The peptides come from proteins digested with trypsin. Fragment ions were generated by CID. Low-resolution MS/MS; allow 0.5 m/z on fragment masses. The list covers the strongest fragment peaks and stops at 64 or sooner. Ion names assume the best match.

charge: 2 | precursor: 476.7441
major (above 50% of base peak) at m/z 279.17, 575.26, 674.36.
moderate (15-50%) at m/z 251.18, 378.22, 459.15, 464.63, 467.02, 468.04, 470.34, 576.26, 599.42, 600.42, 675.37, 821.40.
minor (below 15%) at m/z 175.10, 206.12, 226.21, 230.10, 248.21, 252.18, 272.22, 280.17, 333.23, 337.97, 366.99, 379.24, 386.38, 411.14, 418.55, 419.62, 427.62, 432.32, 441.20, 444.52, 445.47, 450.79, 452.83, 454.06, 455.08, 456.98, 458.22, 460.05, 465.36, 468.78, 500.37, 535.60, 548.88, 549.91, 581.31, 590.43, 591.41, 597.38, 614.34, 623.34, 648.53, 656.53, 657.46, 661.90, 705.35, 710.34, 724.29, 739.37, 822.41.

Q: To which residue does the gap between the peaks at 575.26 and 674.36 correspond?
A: Taking the difference yields 99.10, in agreement with valine (V), residue mass 99.07.

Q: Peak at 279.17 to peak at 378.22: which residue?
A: That is a gap of 99.05, so it matches valine (V) (residue mass 99.07).

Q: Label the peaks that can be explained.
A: 230.10 y2-H2O, 248.21 y2, 251.18 a2, 279.17 b2, 378.22 b3, 379.24 b3 isotope, 468.04 precursor-H2O++, 575.26 y5, 674.36 y6, 675.37 y6 isotope, 705.35 b6, 821.40 y7, 822.41 y7 isotope

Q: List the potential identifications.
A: MFVPTETK, probability 99%

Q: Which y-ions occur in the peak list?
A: y2, y5, y6 and y7.

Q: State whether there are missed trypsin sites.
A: No missed sites.